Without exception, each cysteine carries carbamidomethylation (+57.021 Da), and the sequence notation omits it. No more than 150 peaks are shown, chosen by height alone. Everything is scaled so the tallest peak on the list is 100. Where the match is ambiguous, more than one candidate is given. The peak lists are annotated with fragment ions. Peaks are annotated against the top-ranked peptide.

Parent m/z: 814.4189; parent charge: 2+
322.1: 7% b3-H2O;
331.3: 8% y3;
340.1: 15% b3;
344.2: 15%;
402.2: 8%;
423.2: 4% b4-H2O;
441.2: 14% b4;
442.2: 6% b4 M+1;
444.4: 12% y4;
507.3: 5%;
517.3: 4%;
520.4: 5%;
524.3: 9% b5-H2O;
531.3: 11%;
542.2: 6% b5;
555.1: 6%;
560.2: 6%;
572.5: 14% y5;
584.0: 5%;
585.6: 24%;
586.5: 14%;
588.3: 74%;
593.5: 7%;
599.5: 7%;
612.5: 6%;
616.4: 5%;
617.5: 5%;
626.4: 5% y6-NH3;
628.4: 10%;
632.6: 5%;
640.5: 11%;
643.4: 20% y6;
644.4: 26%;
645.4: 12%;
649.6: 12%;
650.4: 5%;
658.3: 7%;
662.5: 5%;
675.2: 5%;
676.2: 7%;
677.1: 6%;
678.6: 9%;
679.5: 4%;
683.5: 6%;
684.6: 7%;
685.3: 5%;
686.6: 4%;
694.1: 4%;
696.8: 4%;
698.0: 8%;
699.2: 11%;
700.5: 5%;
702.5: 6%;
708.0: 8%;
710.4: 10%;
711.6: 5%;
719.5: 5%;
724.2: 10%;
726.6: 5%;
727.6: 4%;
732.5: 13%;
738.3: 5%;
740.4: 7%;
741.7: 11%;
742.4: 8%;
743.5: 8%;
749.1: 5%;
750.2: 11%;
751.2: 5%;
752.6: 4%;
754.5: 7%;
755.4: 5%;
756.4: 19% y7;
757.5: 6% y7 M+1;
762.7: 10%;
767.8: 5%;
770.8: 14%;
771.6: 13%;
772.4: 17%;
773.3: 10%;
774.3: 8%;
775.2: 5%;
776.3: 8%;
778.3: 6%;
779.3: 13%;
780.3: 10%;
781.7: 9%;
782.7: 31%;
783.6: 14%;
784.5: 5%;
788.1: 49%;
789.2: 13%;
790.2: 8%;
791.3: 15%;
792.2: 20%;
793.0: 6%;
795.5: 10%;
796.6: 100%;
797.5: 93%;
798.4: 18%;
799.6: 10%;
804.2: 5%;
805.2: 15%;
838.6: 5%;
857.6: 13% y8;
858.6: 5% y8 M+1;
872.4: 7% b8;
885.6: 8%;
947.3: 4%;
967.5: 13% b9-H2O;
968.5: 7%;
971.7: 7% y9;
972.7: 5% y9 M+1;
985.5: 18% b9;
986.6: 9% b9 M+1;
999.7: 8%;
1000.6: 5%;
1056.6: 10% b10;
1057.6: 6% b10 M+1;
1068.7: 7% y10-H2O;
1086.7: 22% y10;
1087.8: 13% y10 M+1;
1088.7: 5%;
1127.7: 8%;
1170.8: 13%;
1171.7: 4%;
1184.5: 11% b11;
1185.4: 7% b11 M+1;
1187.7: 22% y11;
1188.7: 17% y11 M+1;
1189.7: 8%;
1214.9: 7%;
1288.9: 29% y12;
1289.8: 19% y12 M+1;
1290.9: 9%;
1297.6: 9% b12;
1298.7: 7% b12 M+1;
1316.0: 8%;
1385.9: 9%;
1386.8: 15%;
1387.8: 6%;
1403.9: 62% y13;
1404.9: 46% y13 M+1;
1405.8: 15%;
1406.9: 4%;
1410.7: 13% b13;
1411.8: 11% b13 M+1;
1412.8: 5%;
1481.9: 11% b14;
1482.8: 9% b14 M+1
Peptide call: SHDTTS[+27.9949]NTLAQLLAK
Match confidence: 75%
Not ruled out: SHDTTSNT[+27.9949]LAQLLAK (10%)
Protein: Caveolae-associated protein 3 (CAVIN3, Q969G5)
Position in protein: 70-84

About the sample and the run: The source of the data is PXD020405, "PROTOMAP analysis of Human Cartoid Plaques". The sample under study is from Homo sapiens. Sample details: material: carotid atherosclerotic plaque tissue; clinical group: carotid atherosclerosis; method: SDS-PAGE in-gel tryptic digest, label-free LC-MS/MS; fraction: gel band 14. Digestion was done with trypsin. The technique used to fragment the peptides was CID. Low-resolution MS/MS; allow 0.5 m/z on fragment masses.